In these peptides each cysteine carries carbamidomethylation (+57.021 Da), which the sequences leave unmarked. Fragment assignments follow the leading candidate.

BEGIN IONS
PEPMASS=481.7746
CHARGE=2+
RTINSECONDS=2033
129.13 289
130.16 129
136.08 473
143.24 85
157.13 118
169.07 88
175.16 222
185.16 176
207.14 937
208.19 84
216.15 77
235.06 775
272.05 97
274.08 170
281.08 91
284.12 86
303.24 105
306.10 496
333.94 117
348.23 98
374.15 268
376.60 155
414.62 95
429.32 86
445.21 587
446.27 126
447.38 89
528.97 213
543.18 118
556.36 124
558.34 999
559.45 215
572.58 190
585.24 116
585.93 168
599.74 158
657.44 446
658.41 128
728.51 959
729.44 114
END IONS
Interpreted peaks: {"136.08": "imm. Y", "157.13": "y1-H2O", "175.16": "y1", "207.14": "a2", "235.06": "b2", "303.24": "y2", "306.10": "b3", "374.15": "y3", "445.21": "y4", "558.34": "y5", "559.45": "y5 13C", "657.44": "y6", "658.41": "y6 13C", "728.51": "y7", "729.44": "y7 13C"}
Proposed peptide: AYAVLAAQR
Confidence: high
Next best: none close
Mods: none | Molecular formula: C43H71N13O12 | Calculated mass: 961.5345 Da | Precursor mass error: +0.1 ppm | Matched intensity: 68% | Bond coverage: 7 of 8 | Measured neutral mass: 961.535 Da | Order not shown by the fragments: A1-Y2

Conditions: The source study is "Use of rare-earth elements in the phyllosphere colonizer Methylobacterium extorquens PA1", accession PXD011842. This sample is of Methylorubrum extorquens PA1 origin. Sample conditions: strain: PA1; material: bacterial cells. Protein digestion was performed with trypsin. Instrument used: Orbitrap Fusion. Fragmentation used: HCD. The fragment scans are low resolution (about ±0.5 m/z).